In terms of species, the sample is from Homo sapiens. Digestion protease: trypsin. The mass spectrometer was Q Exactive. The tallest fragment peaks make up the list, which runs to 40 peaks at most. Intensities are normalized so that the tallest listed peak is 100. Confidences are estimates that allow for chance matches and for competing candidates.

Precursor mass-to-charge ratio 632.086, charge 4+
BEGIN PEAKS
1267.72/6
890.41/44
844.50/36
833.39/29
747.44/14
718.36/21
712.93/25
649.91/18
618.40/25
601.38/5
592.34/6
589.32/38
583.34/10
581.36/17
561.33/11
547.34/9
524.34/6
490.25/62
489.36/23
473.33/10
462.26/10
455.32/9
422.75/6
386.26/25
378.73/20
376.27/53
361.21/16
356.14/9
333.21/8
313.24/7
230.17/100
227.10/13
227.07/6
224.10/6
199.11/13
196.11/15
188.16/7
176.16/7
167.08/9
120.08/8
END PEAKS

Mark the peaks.
376.27 y1 +K(+229.16)
489.36 y2 +I
618.40 y3 +E
747.44 y4 +E
844.50 y5 +P
422.75 y5 2+
601.38 y6 2+ +K(+229.16)
649.91 y7 2+ +P
361.21 b1 +(+229.16)-M
490.25 b2 +E
589.32 b3 +V
718.36 b4 +E
833.39 b5 +D
890.41 b6 +G
712.93 y9-H3PO4 2+
333.21 a1
462.26 a2
561.33 a3
199.11 internal PE-CO
227.10 internal PE
356.14 internal PEE
455.32 internal PK(+229.16)
230.17 intact tag

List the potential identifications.
(+229.16)-MEVEDGLGS(+79.97)PK(+229.16)PEEIK(+229.16)
Certainty: 0.99
Next best: none in contention

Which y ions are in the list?
y1, y2, y3, y4, y5, y6 and y7.

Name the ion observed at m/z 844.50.
Ion: y5. m/z: 844.50. Corresponds to the last 5 residues (PEEIK), charge 1+.